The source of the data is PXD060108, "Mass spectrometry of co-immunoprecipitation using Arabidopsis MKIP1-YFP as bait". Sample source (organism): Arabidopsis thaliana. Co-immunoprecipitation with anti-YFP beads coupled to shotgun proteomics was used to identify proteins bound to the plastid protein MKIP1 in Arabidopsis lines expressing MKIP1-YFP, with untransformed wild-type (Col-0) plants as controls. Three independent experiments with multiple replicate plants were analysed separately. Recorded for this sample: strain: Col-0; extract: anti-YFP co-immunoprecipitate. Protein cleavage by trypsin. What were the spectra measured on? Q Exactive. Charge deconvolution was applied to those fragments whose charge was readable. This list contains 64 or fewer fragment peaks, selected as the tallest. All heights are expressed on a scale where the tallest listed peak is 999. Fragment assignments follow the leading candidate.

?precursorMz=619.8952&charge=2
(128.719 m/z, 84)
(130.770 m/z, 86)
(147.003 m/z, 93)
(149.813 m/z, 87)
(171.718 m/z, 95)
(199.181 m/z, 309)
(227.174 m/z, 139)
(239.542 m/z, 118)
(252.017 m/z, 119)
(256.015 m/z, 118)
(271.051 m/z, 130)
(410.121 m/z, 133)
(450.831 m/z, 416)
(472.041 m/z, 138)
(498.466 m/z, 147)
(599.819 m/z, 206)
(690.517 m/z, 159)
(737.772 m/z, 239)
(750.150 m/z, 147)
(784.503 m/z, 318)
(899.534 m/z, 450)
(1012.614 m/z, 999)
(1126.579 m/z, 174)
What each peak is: y7 (784.503), y8 +D (899.534), y9 +L (1012.614), b2 +LL (227.174), a2 (199.181)
Rank 1: LLLDLGNLVIR
Estimated confidence: 90%
Theoretical neutral mass: 1237.7758 Da; Share of listed intensity explained: 45%; Cleavages seen: 3 of 10